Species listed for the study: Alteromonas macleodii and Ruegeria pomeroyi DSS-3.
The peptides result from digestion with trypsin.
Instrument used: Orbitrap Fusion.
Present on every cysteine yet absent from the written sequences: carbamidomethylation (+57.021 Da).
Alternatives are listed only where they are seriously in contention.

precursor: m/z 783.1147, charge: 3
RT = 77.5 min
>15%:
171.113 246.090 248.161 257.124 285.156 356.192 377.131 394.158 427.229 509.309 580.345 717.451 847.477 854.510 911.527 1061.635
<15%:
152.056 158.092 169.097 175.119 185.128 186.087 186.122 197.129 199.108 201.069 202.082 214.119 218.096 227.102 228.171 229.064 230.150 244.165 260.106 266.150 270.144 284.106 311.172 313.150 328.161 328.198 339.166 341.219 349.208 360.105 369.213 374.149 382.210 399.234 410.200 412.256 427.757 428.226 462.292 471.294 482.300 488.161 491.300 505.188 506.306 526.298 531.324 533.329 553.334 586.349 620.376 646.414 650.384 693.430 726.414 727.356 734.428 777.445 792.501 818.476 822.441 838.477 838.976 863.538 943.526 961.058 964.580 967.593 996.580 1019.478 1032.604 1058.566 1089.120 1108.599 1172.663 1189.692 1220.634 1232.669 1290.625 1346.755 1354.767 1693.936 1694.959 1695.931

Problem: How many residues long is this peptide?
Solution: 23 residues in total.

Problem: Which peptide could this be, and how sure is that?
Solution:
1) AVNAAVKPEIDSGKLHALALTTK - 99%

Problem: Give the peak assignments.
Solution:
| m/z | ion |
|---|---|
| 171.113 | b2 |
| 230.150 | y2-H2O |
| 248.161 | y2 |
| 257.124 | int. NAA |
| 285.156 | b3 |
| 328.198 | a4 |
| 339.166 | b4-NH3 |
| 349.208 | y3 |
| 356.192 | b4 |
| 399.234 | a5 |
| 410.200 | b5-NH3 |
| 427.229 | b5 |
| 427.757 | y8 2+ |
| 462.292 | y4 |
| 526.298 | b6 |
| 533.329 | y5 |
| 620.376 | y12 2+ |
| 646.414 | y6 |
| 717.451 | y7 |
| 726.414 | y21 3+ |
| 734.428 | y14 2+ |
| 777.445 | p-NH3 3+ |
| 838.477 | y16-H2O 2+ |
| 838.976 | y16-H2O 2+ M+1 |
| 847.477 | y16 2+ |
| 854.510 | y8 |
| 911.527 | y17 2+ |
| 943.526 | b19 2+ |
| 961.058 | y18 2+ |
| 967.593 | y9 |
| 996.580 | y19 2+ |
| 1089.120 | y21 2+ |
| 1108.599 | b11 |
| 1354.767 | y13 |
| 1693.936 | y16 |
Apparently also in the isolation window: MNMQPTAVIAPPAPK, 2+, precursor 783.41. Ions: y2 244.165, b2 246.090, b3 377.131, y4 412.256, b4 505.188, y5 509.309, y6 580.345, y7 693.430, y8 792.501, y9 863.538, y10 964.580, y11 1061.635, y12 1189.692